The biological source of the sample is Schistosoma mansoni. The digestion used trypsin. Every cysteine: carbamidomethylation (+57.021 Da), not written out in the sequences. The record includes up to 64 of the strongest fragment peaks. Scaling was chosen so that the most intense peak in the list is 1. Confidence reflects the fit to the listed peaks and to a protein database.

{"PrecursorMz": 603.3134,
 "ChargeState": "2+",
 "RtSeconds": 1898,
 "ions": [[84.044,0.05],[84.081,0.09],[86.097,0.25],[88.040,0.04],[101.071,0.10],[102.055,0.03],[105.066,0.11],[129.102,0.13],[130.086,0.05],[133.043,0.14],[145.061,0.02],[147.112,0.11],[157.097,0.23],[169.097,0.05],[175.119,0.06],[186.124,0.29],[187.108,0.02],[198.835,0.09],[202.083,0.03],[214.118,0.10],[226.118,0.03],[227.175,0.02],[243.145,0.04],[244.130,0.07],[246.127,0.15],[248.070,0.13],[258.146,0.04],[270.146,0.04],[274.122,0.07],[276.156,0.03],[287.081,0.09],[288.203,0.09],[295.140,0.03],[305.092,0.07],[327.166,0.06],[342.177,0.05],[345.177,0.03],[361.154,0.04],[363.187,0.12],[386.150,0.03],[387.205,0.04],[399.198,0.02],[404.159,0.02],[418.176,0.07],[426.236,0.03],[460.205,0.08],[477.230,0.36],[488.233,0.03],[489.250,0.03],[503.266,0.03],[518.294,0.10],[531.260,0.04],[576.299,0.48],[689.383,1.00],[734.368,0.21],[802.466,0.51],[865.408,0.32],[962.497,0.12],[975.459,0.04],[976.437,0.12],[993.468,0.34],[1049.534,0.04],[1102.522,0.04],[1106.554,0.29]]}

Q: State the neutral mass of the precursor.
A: 1204.612 Da, obtained as 2 × (m/z − 1.00728).

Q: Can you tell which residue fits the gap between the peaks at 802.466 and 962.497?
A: Observed difference: 160.031. Matching residue: cysteine (C) with carbamidomethylation. Residue mass: 160.031.

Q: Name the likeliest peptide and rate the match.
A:
- VGSCIIVNSEK, probability 99%

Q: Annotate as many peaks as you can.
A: 689.383 y6, 802.466 y7, 576.299 y5, 477.230 y4, 1106.554 y10, 86.097 imm L/I, 157.097 b2, 246.127 int. CI-CO, 133.043 imm C(cam), 129.102 a2, 248.070 int. SC, 962.497 y8, 363.187 y3, 147.112 y1, 287.081 int. GSC-H2O, 84.081 imm K-NH3, 460.205 y4-NH3, 305.092 int. GSC, 418.176 int. GSCI, 274.122 int. CI, 244.130 b3, 130.086 y1-NH3, 84.044 imm E-H2O, 1049.534 y9, 387.205 int. CII, 258.146 y2-H2O, 361.154 int. SCI, 386.150 b4-H2O, 345.177 y3-H2O, 102.055 imm E, 202.083 int. NS, 276.156 y2, 226.118 b3-H2O, 227.175 int. II, 145.061 int. GS, 404.159 b4
Further peaks fit a co-eluting peptide: NVQMSETEIR (2+), giving 175.119 y1, 214.118 b2, 288.203 y2, 342.177 b3, 518.294 y4, 734.368 y6, 865.408 y7, 993.468 y8